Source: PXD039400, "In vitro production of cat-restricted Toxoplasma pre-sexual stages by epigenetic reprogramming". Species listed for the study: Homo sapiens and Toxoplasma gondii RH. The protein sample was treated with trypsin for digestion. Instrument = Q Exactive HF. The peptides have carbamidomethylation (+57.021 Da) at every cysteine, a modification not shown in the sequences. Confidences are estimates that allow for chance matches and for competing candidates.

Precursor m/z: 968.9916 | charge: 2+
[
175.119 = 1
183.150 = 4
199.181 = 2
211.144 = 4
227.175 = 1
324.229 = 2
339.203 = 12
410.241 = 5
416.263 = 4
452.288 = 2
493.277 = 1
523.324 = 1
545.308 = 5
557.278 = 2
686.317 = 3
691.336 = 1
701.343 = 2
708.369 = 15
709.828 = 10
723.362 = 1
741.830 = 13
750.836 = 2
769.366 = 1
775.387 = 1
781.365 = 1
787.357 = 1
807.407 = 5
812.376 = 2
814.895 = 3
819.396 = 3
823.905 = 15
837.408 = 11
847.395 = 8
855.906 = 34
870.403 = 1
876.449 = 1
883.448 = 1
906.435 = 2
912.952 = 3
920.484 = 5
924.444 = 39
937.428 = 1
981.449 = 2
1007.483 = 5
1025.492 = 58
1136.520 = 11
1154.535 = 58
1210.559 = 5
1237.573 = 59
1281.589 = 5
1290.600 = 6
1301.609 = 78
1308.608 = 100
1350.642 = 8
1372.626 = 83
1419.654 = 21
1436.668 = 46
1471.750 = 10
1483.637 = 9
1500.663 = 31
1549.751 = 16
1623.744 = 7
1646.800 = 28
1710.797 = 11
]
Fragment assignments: 175.119 [y1]; 183.150 [LP-CO internal]; 199.181 [a2]; 211.144 [LP internal]; 227.175 [b2]; 324.229 [b3]; 339.203 [PLQ internal]; 410.241 [PLQA internal]; 416.263 [y3]; 452.288 [LPLQ internal]; 545.308 [y4]; 557.278 [PLQAM[Oxidation] internal]; 686.317 [PLQAM[Oxidation]E internal]; 691.336 [y5-NH3]; 708.369 [y5]; 741.830 [y12-H2O²⁺]; 750.836 [y12²⁺]; 819.396 [y6-H2O]; 823.905 [y14-CH4SO²⁺]; 837.408 [y6]; 847.395 [y14-NH3²⁺]; 855.906 [y14²⁺]; 906.435 [y7-H2O]; 924.444 [y7]; 1007.483 [y8-H2O]; 1025.492 [y8]; 1136.520 [y9-H2O]; 1154.535 [y9]; 1237.573 [y10-CH4SO]; 1308.608 [y11-CH4SO]; 1436.668 [y12-CH4SO]; 1483.637 [y12-NH3]; 1500.663 [y12]; 1549.751 [y13-CH4SO]; 1646.800 [y14-CH4SO]; 1710.797 [y14]
Peptide: LLPLQAM[Oxidation]ETSEYEQLR (near certain)
Mods: oxidation on M7; Mass error: +3.9 ppm; Share of listed intensity explained: 70%; Cleavages seen: 11 of 15; Stretches of unproven order: Q5-M7, Q14-L15